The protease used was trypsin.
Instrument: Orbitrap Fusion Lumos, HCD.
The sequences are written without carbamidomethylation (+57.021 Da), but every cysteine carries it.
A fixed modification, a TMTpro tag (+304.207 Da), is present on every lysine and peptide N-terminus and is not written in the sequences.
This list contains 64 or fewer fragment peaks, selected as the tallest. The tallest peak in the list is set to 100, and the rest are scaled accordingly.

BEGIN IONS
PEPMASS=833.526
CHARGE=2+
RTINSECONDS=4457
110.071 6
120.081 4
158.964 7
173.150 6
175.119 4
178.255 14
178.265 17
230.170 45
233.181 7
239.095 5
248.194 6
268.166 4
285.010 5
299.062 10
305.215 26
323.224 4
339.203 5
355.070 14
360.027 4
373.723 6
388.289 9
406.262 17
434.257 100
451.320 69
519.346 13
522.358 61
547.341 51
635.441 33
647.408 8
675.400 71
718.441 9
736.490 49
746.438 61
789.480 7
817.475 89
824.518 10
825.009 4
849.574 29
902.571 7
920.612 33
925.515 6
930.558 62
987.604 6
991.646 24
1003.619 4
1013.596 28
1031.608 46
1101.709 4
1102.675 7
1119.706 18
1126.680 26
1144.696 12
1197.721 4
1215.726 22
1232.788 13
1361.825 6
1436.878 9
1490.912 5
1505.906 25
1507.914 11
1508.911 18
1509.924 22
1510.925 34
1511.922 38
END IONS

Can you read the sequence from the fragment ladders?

For the precursor at m/z 833.526 in charge state 2+, the neutral mass is 1665.037 Da.

Start at 19.018 (water plus a proton) and follow the y series from the C-terminus:
y1 451.320: +432.302 = K(+304.21)
y2 522.358: +71.038 = A
y3 635.441: +113.083 = L/I
y4 736.490: +101.049 = T
y5 849.574: +113.084 = L/I
y6 920.612: +71.038 = A
y7 991.646: +71.034 = A
y8 1119.706: +128.060 = Q
y9 1232.788: +113.082 = L/I
Interval from the last y ion to the full peptide (MH+): 433.26 = E with the terminal +304.21

The b series is read from the N-terminus and starts from a proton (1.007):
b1 434.257: +433.250 = E with the terminal +304.21
b2 547.341: +113.084 = L/I
b3 675.400: +128.059 = Q
b4 746.438: +71.038 = A
b5 817.475: +71.037 = A
b6 930.558: +113.083 = L/I
b7 1031.608: +101.050 = T
b8 1144.696: +113.088 = L/I
b9 1215.726: +71.030 = A
From the last b ion to the whole peptide (MH+ - H2O): 432.31 = K(+304.21)

Record: peptide EIQAALTLAK, matched; mass 1665.032 Da, calculated. These steps cannot tell L from I.

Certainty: near certain, 99%
Annotation: b(1) 434.257; b(5) 817.475; b(3) 675.400; y(1) 451.320; b(6) 930.558; b(4) 746.438; y(2) 522.358; b(2) 547.341; y(4) 736.490; b(7) 1031.608; y(3) 635.441; y(6) 920.612; y(5) 849.574; b(7)-H2O 1013.596; tag ion 305.215; b(8)-H2O 1126.680; y(7) 991.646; b(9) 1215.726; y(8) 1119.706; a(1) 406.262; a(2) 519.346; y(9) 1232.788; b(8) 1144.696; precursor-H2O 2+ 824.518; a(4) 718.441; a(3) 647.408; y(8)-NH3 1102.675; a(5) 789.480; b(9)-H2O 1197.721; precursor-NH3 2+ 825.009; a(7) 1003.619